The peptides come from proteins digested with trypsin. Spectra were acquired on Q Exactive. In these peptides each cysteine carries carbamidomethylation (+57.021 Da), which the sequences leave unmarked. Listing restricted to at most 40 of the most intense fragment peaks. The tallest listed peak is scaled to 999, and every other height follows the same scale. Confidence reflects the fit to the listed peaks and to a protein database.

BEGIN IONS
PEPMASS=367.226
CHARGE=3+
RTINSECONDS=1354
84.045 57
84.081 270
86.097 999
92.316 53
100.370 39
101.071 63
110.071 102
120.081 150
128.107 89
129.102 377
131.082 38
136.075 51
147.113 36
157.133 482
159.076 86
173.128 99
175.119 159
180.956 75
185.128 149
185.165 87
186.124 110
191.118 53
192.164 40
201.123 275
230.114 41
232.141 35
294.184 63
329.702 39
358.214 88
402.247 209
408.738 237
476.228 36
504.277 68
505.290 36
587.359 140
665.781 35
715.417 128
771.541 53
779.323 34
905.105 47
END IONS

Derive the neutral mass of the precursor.
The m/z less the proton mass (1.00728), all multiplied by 3, is 1098.656 Da.

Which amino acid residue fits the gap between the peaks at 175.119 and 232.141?
The spacing comes out at 57.022. That corresponds to glycine (G), residue mass 57.021.

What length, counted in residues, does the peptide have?
12 residues long.

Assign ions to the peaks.
* 175.119 = y1
* 232.141 = y2
* 402.247 = y4
* 587.359 = y6
* 294.184 = y6²⁺
* 329.702 = y7²⁺
* 715.417 = y8
* 358.214 = y8²⁺
* 408.738 = y9²⁺
* 185.128 = b2
* 157.133 = a2
* 131.082 = int. TG-CO
* 159.076 = int. TG
* 173.128 = int. VT-CO
* 186.124 = int. GK
* 201.123 = int. VT
* 230.114 = int. TGA
* 84.081 = K-NH3 immonium
* 86.097 = L/I immonium

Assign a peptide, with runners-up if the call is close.
#1 ALVTGAGKGIGR (confident)

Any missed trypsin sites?
1; cleavage was missed after K8.